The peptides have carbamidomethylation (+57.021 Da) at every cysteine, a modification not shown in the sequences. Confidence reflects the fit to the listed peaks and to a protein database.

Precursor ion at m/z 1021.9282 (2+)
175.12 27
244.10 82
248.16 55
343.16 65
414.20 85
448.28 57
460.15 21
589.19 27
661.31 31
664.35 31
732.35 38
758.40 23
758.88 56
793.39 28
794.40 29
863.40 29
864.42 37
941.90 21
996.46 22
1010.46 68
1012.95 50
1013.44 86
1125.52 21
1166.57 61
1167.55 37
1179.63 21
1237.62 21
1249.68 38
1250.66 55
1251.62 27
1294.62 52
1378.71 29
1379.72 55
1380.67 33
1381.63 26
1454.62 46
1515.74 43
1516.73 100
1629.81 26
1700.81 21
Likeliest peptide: CPSDECGAGVFMASHFDR, high
Molecular formula: C84H123N25O29S3
Cleavages seen: 10 of 17
From protein: Ubiquitin-ribosomal protein eS31 fusion protein (RPS27A, P62979)
Specificity: one end was not made by the enzyme
Residues whose order the peaks leave open: P2-D4, G7-A8, G9-V10, S14-D17
Matched peaks:
175.12 27 y1+
244.10 82 unassigned
248.16 55 unassigned
343.16 65 unassigned
414.20 85 unassigned
448.28 57 unassigned
460.15 21 b4+
589.19 27 b5+
661.31 31 y5+
664.35 31 unassigned
732.35 38 y6+
758.40 23 unassigned
758.88 56 unassigned
793.39 28 unassigned
794.40 29 unassigned
863.40 29 y7+
864.42 37 unassigned
941.90 21 y17++
996.46 22 unassigned
1010.46 68 y8+
1012.95 50 unassigned
1013.44 86 unassigned
1125.52 21 unassigned
1166.57 61 y10+
1167.55 37 unassigned
1179.63 21 unassigned
1237.62 21 unassigned
1249.68 38 unassigned
1250.66 55 unassigned
1251.62 27 unassigned
1294.62 52 y12+
1378.71 29 unassigned
1379.72 55 unassigned
1380.67 33 unassigned
1381.63 26 unassigned
1454.62 46 unassigned
1515.74 43 unassigned
1516.73 100 unassigned
1629.81 26 unassigned
1700.81 21 unassigned

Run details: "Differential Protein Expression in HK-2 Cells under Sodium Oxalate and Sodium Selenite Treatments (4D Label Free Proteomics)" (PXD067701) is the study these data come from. Derived from Homo sapiens. Digestion enzyme: trypsin. Setup: Q Exactive, HCD.